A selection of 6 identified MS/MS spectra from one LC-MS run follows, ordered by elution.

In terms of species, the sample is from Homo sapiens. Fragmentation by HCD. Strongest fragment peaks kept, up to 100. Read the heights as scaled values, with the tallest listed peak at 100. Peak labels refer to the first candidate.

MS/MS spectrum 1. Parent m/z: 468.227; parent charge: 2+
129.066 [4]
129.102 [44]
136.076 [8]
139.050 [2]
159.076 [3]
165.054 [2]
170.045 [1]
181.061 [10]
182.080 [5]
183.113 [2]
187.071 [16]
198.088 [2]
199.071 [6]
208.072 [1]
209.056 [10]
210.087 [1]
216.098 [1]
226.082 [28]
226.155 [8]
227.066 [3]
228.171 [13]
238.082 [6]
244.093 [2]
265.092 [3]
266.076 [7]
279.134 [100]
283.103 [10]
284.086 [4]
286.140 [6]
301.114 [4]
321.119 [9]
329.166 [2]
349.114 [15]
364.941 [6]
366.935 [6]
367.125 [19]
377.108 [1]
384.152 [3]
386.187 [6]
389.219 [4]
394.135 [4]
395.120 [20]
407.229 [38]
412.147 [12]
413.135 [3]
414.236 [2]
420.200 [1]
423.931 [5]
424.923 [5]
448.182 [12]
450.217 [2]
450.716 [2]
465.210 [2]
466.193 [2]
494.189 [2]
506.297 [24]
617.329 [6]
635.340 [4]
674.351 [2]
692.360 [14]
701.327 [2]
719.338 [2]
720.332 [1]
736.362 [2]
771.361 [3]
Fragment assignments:
| m/z | ion |
|---|---|
| 182.08 | y1 +Y |
| 279.13 | y2 +P |
| 407.23 | y3 +K |
| 506.30 | y4 +V |
| 635.34 | y5 +E |
| 692.36 | y6 +G |
| 244.09 | b2 +EN |
| 301.11 | b3 +G |
| 329.17 | b6^2 +EVK |
| 389.22 | y3-H2O |
| 617.33 | y5-H2O |
| 674.35 | y6-H2O |
| 226.08 | b2-H2O |
| 227.07 | b2-NH3 |
| 283.10 | b3-H2O |
| 284.09 | b3-NH3 |
| 412.15 | b4-H2O |
| 413.14 | b4-NH3 |
| 736.36 | b7-H2O |
| 216.10 | a2 |
| 159.08 | int. GE-CO |
| 187.07 | int. GE |
| 226.16 | int. KP |
| 228.17 | int. VK |
| 286.14 | int. GEV |
| 414.24 | int. GEVK |
| 136.08 | Imm-Y |
Proposed sequence: ENGEVKPY
P(correct): 99%
Alternatives: -

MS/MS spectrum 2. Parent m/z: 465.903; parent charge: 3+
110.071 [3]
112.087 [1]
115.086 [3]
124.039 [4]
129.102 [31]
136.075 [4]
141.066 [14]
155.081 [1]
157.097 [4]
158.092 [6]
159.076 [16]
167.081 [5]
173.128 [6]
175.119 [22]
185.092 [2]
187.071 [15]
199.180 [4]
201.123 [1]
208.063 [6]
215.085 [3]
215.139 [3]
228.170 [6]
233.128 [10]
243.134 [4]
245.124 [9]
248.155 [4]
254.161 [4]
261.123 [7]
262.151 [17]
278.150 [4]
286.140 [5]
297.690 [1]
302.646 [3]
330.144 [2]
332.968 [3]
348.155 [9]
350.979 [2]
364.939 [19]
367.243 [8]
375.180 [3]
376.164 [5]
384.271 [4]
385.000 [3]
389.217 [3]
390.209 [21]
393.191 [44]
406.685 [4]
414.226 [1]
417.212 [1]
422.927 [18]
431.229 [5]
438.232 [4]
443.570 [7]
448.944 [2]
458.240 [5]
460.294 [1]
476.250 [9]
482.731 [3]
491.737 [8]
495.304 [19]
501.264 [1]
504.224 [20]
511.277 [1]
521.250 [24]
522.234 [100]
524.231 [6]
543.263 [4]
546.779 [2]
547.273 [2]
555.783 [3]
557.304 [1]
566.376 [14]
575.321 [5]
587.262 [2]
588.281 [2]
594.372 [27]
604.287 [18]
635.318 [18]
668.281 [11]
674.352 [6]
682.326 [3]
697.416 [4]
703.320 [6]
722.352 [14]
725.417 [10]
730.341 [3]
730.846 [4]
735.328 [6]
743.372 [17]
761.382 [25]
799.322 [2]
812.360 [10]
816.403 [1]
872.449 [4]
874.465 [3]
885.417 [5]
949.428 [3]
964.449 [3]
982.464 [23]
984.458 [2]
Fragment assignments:
| m/z | ion |
|---|---|
| 175.12 | y1 +R |
| 262.15 | y2 +S |
| 393.19 | y3 +M |
| 522.23 | y4 +E |
| 635.32 | y5 +I |
| 722.35 | y6 +S |
| 885.42 | y7 +Y |
| 982.46 | y8 +P |
| 491.74 | y8^2 |
| 555.78 | y9^2 +K |
| 187.07 | b2 +GE |
| 286.14 | b3 +V |
| 674.35 | b6 +KPY |
| 761.38 | b7 +S |
| 874.47 | b8 +I |
| 158.09 | y1-NH3 |
| 245.12 | y2-NH3 |
| 375.18 | y3-H2O |
| 376.16 | y3-NH3 |
| 504.22 | y4-H2O |
| 964.45 | y8-H2O |
| 482.73 | y8-H2O^2 |
| 546.78 | y9-H2O^2 |
| 547.27 | y9-NH3^2 |
| 743.37 | b7-H2O |
| 159.08 | a2 |
| 173.13 | int. SI-CO |
| 201.12 | int. SI |
| 215.14 | int. IE-CO |
| 228.17 | int. VK |
| 233.13 | int. PY-CO |
| 243.13 | int. IE |
| 261.12 | int. PY |
| 330.14 | int. PYS-H2O |
| 348.16 | int. PYS |
| 389.22 | int. KPY |
| 476.25 | int. KPYS |
| 112.09 | Imm-R-NH3 |
| 136.08 | Imm-Y |
Proposed sequence: GEVKPYSIEMSR
P(correct): 99%
Alternatives: -

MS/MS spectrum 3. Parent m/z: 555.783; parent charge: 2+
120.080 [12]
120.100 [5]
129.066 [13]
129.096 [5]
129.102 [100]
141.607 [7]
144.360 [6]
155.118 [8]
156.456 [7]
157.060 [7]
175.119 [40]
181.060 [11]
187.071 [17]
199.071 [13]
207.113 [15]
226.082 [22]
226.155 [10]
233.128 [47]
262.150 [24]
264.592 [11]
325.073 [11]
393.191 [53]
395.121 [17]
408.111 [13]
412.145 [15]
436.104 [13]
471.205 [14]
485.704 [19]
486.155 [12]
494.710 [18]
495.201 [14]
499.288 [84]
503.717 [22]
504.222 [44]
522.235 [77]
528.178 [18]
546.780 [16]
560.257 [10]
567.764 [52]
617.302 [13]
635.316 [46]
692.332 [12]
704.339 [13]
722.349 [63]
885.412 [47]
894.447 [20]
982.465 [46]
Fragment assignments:
| m/z | ion |
|---|---|
| 175.12 | y1 +R |
| 262.15 | y2 +S |
| 393.19 | y3 +M |
| 522.24 | y4 +E |
| 635.32 | y5 +I |
| 722.35 | y6 +S |
| 885.41 | y7 +Y |
| 982.47 | y8 +P |
| 226.16 | b2 +KP |
| 504.22 | y4-H2O |
| 617.30 | y5-H2O |
| 704.34 | y6-H2O |
| 546.78 | precursor-H2O^2 |
Proposed sequence: KPYSIEMSR
P(correct): 99%
Alternatives: -

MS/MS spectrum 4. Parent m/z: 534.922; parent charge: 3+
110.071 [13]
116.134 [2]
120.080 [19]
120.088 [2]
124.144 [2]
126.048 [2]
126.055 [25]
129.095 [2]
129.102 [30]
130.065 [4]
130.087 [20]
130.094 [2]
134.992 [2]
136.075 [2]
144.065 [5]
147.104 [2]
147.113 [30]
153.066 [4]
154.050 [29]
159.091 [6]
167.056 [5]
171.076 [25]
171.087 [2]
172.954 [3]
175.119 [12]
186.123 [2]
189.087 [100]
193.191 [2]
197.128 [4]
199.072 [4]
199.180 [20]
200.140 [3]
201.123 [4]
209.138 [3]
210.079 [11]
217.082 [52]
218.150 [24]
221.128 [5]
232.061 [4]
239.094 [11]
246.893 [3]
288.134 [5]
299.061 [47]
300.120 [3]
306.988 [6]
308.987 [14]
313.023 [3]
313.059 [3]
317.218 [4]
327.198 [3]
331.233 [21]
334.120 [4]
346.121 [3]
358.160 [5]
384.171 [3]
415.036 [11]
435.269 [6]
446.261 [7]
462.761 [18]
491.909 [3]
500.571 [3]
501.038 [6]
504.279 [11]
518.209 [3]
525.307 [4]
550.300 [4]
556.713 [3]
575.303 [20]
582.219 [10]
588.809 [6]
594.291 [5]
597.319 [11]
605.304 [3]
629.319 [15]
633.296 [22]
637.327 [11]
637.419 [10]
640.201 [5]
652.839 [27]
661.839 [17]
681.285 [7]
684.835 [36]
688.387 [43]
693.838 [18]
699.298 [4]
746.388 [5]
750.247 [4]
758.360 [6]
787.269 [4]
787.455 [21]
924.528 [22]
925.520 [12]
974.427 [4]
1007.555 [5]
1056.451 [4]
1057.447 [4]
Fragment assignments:
| m/z | ion |
|---|---|
| 147.11 | y1 +K |
| 218.15 | y2 +A |
| 331.23 | y3 +I |
| 446.26 | y4 +D |
| 575.30 | y5 +E |
| 688.39 | y6 +L |
| 787.46 | y7 +V |
| 462.76 | y8^2 +H |
| 629.32 | y10^2 +WM(+15.99) |
| 693.84 | y11^2 +E |
| 758.36 | y12^2 +E |
| 217.08 | b2 +SE |
| 346.12 | b3 +E |
| 129.10 | y1-H2O |
| 130.09 | y1-NH3 |
| 200.14 | y2-H2O |
| 201.12 | y2-NH3 |
| 1007.56 | y9-CH4SO |
| 597.32 | y10-CH4SO^2 |
| 661.84 | y11-CH4SO^2 |
| 684.84 | y11-H2O^2 |
| 199.07 | b2-H2O |
| 189.09 | a2 |
| 334.12 | int. WM(+15.99) |
| 358.16 | int. LED |
| 384.17 | int. M(+15.99)HV |
| 110.07 | Imm-H |
| 159.09 | Imm-W |
Proposed sequence: SEEWM(+15.99)HVLEDIAK
P(correct): 99%
Alternatives: -

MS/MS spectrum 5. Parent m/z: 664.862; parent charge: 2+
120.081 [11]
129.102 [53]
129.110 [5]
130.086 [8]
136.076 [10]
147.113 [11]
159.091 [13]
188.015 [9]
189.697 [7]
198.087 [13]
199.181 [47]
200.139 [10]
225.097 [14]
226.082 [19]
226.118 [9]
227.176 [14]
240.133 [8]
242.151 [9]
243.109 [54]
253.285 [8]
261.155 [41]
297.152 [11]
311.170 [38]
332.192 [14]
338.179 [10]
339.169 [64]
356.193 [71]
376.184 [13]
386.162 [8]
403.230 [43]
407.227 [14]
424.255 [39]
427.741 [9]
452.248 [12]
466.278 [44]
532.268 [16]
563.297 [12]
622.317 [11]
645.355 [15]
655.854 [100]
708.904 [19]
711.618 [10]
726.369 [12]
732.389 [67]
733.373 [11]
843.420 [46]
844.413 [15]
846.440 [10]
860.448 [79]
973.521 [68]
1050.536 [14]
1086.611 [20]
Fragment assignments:
| m/z | ion |
|---|---|
| 147.11 | y1 +K |
| 261.16 | y2 +N |
| 332.19 | y3 +A |
| 403.23 | y4 +A |
| 532.27 | y5 +E |
| 645.36 | y6 +L |
| 732.39 | y7 +S |
| 860.45 | y8 +Q |
| 973.52 | y9 +I |
| 1086.61 | y10 +L |
| 243.11 | b2 +QN |
| 356.19 | b3 +L |
| 129.10 | y1-H2O |
| 130.09 | y1-NH3 |
| 843.42 | y8-NH3 |
| 225.10 | b2-H2O |
| 226.08 | b2-NH3 |
| 338.18 | b3-H2O |
| 339.17 | b3-NH3 |
| 452.25 | b4-NH3 |
| 655.85 | precursor-H2O^2 |
| 199.18 | int. LI-CO |
| 227.18 | int. LI |
| 242.15 | int. IQ |
Proposed sequence: QNLIQSLEAANK
P(correct): 99%
Alternatives: -

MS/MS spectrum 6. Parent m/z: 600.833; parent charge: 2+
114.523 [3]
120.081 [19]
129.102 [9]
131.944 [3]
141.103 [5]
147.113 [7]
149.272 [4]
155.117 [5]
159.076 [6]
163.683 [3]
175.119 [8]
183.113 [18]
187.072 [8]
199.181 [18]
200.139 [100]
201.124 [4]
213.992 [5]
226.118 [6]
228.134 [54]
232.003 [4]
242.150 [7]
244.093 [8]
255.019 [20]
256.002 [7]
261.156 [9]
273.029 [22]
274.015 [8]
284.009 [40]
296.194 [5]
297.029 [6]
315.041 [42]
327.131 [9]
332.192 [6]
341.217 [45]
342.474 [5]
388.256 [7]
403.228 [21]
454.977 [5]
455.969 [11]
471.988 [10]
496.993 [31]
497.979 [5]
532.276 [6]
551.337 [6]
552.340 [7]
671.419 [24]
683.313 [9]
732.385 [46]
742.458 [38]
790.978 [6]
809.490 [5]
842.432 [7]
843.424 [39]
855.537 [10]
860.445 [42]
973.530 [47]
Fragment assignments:
| m/z | ion |
|---|---|
| 147.11 | y1 +K |
| 261.16 | y2 +N |
| 332.19 | y3 +A |
| 403.23 | y4 +A |
| 532.28 | y5 +E |
| 732.39 | y7 +SL |
| 860.45 | y8 +Q |
| 973.53 | y9 +I |
| 228.13 | b2 +NL |
| 341.22 | b3 +I |
| 129.10 | y1-H2O |
| 842.43 | y8-H2O |
| 843.42 | y8-NH3 |
| 200.14 | a2 |
| 183.11 | int. SL-H2O |
| 201.12 | int. SL |
| 242.15 | int. IQ |
Proposed sequence: NLIQSLEAANK
P(correct): 99%
Alternatives: -